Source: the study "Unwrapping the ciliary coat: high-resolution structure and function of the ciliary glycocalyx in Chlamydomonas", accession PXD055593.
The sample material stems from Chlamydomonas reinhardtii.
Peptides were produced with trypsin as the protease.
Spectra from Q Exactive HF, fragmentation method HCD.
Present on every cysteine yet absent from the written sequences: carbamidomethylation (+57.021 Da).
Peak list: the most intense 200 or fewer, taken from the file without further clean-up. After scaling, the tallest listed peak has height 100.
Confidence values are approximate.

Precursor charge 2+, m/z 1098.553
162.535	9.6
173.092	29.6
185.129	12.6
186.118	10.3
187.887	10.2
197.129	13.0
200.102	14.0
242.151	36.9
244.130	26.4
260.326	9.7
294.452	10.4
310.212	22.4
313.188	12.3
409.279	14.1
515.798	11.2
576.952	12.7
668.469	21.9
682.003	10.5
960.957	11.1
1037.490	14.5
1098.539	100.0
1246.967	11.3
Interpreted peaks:
* 668.469 = y6
* 173.092 = b2
* 244.130 = b3
* 310.212 = internal PVL
* 409.279 = internal PVLV
Possible sequences:
1. TAAAQQGGDGDNDGAQAPVLVLK	60%
Precursor neutral mass: 2195.091 Da